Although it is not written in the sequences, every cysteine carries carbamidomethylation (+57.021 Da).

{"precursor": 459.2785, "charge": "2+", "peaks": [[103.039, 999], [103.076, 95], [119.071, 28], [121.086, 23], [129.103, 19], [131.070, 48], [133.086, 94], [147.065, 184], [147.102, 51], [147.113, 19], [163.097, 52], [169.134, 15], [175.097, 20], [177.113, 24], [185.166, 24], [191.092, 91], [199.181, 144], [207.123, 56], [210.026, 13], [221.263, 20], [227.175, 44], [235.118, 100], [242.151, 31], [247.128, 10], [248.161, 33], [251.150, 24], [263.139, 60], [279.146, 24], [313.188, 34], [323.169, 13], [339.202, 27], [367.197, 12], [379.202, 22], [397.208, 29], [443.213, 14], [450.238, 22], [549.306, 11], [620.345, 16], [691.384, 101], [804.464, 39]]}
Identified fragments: 147.113 = y_1 +K, 248.161 = y_2 +T, 379.202 = y_3 +M, 450.238 = y_4 +A, 549.306 = y_5 +V, 620.345 = y_6 +A, 691.384 = y_7 +A, 804.464 = y_8 +L, 227.175 = b_2 +IL, 129.103 = y_1-H2O, 199.181 = a_2
Possible identities:
- ILAAVAMTK, probability 0.99
Molecular formula: C41H76N10O11S; Mass error: +1.0 ppm; Backbone bonds with an ion: 8 of 8

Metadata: The protein sample was treated with trypsin for digestion. Source instrument: Orbitrap Fusion. Fragments with a clear isotope pattern were recalculated as singly charged ions.